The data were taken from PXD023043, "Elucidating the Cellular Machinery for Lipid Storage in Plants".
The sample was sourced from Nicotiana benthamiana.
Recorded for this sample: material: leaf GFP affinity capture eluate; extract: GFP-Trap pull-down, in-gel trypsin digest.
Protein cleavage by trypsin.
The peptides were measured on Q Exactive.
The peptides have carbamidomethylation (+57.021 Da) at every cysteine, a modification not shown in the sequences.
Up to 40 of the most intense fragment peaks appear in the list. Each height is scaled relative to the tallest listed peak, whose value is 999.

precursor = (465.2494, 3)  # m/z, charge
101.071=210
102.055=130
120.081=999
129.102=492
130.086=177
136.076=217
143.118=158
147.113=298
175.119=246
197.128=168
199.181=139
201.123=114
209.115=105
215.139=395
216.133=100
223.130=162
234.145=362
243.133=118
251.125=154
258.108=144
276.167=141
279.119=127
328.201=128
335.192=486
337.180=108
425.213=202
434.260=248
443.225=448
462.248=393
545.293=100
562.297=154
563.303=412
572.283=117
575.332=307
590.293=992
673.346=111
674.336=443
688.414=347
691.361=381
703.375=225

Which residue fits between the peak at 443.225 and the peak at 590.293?
The match is phenylalanine (F): gap 147.068, residue mass 147.068.

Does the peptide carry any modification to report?
Nope.

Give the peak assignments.
m/z 101.071: Q immonium
m/z 102.055: E immonium
m/z 120.081: b3-H2O²⁺
m/z 129.102: y1-H2O
m/z 130.086: y1-NH3
m/z 147.113: y1
m/z 201.123: int VT
m/z 216.133: y2-H2O
m/z 234.145: y2
m/z 258.108: int QE
m/z 328.201: b4
m/z 335.192: y3
m/z 337.180: y6-H2O²⁺
m/z 425.213: b5-H2O
m/z 434.260: y4
m/z 443.225: b5
m/z 545.293: y5-H2O
m/z 562.297: a6
m/z 563.303: y5
m/z 572.283: b6-H2O
m/z 590.293: b6
m/z 673.346: y6-H2O
m/z 674.336: y6-NH3
m/z 691.361: y6
m/z 703.375: b7

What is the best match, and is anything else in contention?
KGAADFLQEVTSK (prob. 99%)

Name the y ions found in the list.
y1, y2, y3, y4, y5 and y6.